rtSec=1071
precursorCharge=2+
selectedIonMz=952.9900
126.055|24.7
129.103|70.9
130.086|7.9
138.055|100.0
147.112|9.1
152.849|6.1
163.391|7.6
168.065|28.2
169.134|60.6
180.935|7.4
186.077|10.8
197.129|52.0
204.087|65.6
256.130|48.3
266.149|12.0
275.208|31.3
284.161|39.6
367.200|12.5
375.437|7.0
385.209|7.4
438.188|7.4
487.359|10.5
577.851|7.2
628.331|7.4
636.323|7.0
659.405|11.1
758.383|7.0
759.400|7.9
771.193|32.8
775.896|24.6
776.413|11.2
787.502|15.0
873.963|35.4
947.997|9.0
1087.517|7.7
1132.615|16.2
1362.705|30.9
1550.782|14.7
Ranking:
1. SAPVSTTETEDKGDVIKK [high, 99%]
Modifications: none; Chemical formula: C80H137N21O32; Calculated mass: 1903.9739 Da; Error: -4.4 ppm; Matched intensity: 44%; Taxon: Homo sapiens; Measured neutral mass: 1903.965 Da; Stretches of unproven order: S1-A2, S5-T6, T7-E8, T9-D11, G13-D14, V15-I16
Peak assignments:
y1 147.112
y2 275.208
y4 487.359
y6 659.405
y7 787.502
y10 1132.615
y12 1362.705
y14 1550.782
y14^2 775.896
y16^2 873.963
b3 256.130
y1-H2O 129.103
y1-NH3 130.086
PVS-H2O internal 266.149
PVS internal 284.161
PVST internal 385.209

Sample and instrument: This sample is of Homo sapiens origin. Sample conditions: material: ejaculated spermatozoa. Proteins were subjected to digestion with trypsin. Frag. method: HCD.